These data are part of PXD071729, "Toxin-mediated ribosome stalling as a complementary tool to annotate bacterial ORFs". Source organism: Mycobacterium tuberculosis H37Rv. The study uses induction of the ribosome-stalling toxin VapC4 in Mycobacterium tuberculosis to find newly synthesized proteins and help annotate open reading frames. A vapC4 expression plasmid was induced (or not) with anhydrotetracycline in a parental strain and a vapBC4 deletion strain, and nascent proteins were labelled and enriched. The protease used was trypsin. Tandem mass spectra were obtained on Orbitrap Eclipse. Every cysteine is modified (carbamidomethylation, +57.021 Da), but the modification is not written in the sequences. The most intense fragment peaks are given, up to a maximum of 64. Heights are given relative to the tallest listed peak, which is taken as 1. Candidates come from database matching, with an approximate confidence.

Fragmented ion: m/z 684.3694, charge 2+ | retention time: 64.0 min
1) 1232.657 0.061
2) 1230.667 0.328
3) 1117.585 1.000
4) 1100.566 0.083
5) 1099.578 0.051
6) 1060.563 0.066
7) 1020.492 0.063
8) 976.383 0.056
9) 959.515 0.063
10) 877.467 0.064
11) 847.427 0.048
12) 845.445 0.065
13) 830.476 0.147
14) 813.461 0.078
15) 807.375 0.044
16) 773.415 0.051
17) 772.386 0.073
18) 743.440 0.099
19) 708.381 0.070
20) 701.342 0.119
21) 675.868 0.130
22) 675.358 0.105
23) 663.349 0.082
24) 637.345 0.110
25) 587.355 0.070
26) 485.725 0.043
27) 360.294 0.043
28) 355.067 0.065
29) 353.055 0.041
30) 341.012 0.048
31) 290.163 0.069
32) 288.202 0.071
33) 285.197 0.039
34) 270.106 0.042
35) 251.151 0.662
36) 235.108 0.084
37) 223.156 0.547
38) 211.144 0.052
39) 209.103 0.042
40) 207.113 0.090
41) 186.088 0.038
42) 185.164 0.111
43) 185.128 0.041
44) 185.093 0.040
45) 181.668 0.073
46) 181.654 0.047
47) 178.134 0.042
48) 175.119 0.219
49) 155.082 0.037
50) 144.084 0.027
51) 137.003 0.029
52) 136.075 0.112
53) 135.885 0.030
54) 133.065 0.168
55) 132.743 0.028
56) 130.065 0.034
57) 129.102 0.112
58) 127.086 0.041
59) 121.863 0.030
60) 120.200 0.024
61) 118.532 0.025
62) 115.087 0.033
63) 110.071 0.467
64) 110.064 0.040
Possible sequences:
1. HLGTESGVGLLER - 0.99
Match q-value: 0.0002
Protein: Conserved protein (Rv3099c, O05777)
Protein's organism: Mycobacterium tuberculosis
Observed mass: 1366.724 Da
Order not fixed by the main ion series: G7-V8, G9-E12
Peaks accounted for:
1117.585 → y11
251.151 → b2
223.156 → a2
110.071 → H immonium
1230.667 → y12
175.119 → y1
830.476 → y8
675.358 → precursor-18^2+
743.440 → y7
1100.566 → y11-17
587.355 → y5
290.163 → b3-18
1060.563 → y10
959.515 → y9
1099.578 → y11-18